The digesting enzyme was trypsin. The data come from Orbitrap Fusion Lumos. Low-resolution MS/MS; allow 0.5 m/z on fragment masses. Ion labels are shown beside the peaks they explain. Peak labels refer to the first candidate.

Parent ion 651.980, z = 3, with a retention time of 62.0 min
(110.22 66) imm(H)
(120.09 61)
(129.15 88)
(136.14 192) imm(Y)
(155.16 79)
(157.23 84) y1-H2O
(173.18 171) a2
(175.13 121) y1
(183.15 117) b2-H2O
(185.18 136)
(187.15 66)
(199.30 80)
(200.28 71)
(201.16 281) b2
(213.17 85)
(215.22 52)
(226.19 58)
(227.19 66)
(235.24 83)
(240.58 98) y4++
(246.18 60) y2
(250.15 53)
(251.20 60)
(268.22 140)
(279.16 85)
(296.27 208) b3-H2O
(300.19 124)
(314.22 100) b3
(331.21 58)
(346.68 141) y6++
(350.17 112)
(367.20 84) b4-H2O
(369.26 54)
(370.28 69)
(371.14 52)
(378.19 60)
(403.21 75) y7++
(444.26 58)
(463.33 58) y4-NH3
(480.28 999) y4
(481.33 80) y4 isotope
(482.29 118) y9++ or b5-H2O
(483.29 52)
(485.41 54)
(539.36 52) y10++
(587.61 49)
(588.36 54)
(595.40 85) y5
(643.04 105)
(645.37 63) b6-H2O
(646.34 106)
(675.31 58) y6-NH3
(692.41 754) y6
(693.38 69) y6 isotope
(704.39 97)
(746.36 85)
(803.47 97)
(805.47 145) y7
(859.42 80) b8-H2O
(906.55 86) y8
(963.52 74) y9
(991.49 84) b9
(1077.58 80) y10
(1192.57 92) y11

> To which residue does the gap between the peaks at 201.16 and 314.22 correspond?
The two peaks differ by 113.06; this matches leucine or isoleucine (L/I), residue mass 113.08.

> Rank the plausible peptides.
EAIADYVDNGTLPDPHAR
Probability: 99%

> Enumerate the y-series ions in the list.
y1, y2, y4, y5, y6, y7, y8, y9, y10 and y11.

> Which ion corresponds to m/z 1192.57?
m/z 1192.57 corresponds to y11, i.e. the last 11 residues (DNGTLPDPHAR), charge 1+.

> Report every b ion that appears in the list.
b2, b3 and b9.